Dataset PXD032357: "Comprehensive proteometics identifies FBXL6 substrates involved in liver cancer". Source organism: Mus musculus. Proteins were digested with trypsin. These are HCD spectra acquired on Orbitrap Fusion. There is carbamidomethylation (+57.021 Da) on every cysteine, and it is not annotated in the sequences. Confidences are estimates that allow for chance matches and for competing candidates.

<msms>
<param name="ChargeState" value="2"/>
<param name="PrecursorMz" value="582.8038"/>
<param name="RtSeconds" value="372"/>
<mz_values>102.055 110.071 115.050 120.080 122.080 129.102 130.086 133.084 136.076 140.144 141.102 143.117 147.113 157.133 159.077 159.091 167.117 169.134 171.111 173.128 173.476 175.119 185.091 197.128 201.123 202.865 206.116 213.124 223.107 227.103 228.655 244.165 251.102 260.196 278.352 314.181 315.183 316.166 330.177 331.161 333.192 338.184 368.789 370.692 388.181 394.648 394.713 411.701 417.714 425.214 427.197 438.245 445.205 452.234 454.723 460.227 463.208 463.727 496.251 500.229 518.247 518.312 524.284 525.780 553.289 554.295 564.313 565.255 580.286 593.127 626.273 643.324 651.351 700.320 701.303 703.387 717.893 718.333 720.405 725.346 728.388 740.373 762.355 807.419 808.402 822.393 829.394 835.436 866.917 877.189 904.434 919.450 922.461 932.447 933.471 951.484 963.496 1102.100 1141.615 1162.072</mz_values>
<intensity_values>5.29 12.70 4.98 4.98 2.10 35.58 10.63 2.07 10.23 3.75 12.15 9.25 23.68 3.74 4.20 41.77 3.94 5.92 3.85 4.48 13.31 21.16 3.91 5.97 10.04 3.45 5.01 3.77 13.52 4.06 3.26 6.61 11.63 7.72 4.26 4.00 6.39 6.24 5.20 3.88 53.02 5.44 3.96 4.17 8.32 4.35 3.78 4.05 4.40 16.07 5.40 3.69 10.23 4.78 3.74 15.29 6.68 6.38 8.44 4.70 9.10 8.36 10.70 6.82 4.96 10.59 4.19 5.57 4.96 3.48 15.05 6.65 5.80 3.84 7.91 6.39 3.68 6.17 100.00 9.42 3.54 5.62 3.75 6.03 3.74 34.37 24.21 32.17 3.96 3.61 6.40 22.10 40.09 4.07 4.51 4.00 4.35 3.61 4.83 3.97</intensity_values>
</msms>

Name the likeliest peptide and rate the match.
K[+114.0429]SDPVVSYR [99%]

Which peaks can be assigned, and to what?
immonium Y 136.076
y1 175.119
b2 330.177
y2 338.184
y3 425.214
b3-H2O 427.197
b3 445.205
y4 524.284
y6-NH3 703.387
y6 720.405
y7 835.436
y8 922.461

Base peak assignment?
The peak at m/z 720.405 is the ion y6, which here means the last 6 residues (PVVSYR), charge 1+.

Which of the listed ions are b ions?
b2 and b3.

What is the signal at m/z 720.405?
Identity of m/z 720.405: y6 - the last 6 residues (PVVSYR), charge 1+.